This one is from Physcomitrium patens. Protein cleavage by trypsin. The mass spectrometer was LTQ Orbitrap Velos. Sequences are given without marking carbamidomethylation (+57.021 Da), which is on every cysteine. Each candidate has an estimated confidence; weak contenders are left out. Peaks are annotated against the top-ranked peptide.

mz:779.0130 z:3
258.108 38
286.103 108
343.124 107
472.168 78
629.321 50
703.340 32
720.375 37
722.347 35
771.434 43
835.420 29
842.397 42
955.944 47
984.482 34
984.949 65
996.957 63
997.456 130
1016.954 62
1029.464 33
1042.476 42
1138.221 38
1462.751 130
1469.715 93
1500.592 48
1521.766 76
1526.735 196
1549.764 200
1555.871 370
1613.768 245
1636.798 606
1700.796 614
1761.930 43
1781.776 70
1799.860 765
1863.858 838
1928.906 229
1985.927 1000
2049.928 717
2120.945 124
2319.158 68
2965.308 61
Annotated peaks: 722.347: y6; 629.321: y10 2+; 1469.715: y12; 1526.735: y13; 1613.768: y14; 1700.796: y15; 1863.858: y16; 996.957: y17 2+; 2049.928: y18; 2120.945: y19; 286.103: b3; 343.124: b4; 472.168: b5; 1500.592: b14; 771.434: y7-CH4SO; 1549.764: y14-CH4SO; 1636.798: y15-CH4SO; 842.397: y15-NH3 2+; 1799.860: y16-CH4SO; 1928.906: y17-CH4SO; 1985.927: y18-CH4SO; 1016.954: y18-NH3 2+; 258.108: a3; 997.456: y17 2+ iso1
Possible sequences:
* (ac)-GDAGEYSSGPDRHELEASLM(ox)R (0.99)
Mods: acetylation on the N-terminus and oxidation on M20
Theoretical neutral mass: 2334.0183 Da
Precursor error: -0.5 ppm
Explained intensity: 85%
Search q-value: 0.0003
Source protein: Transmembrane protein 256 homolog (LOC112283845, A9RKB5)
Precursor neutral mass: 2334.017 Da